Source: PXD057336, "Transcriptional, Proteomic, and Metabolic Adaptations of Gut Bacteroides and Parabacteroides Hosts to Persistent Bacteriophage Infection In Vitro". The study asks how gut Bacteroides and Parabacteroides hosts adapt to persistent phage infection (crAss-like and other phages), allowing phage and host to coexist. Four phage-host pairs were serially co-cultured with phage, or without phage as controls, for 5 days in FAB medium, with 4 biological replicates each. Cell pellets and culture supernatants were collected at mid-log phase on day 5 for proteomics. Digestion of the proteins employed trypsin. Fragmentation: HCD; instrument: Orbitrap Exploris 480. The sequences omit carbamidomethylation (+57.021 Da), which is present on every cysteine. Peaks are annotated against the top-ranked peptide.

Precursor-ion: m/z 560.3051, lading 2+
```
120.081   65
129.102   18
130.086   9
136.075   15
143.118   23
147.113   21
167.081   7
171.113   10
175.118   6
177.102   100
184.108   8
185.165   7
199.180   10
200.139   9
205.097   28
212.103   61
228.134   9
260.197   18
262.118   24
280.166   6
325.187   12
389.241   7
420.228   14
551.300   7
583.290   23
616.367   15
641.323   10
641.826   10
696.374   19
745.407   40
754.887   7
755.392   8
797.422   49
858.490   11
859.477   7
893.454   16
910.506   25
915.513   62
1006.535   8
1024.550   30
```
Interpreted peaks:
147.113 y1 +K
260.197 y2 +L
389.241 y3 +E
616.367 y5 +NL
745.407 y6 +E
858.490 y7 +L
915.513 y8 +G
205.097 b2 +GF
262.118 b3 +G
129.102 y1-H2O
130.086 y1-NH3
177.102 a2
551.300 parent-H2O^2
143.118 internal GL-CO
171.113 internal GL
200.139 internal NL-CO
228.134 internal NL
120.081 imm(F)
Best hit: GFGLENLELK (prob. 99%)
PTMs: none; Mass error: -1.4 ppm; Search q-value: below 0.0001; Protein match: Dihydrolipoyl dehydrogenase (lpdA, A0AAQ0LLI9); Position in protein: 275-284; Precursor neutral mass: 1118.596 Da; Order taken from the database: G1-F2, N6-L7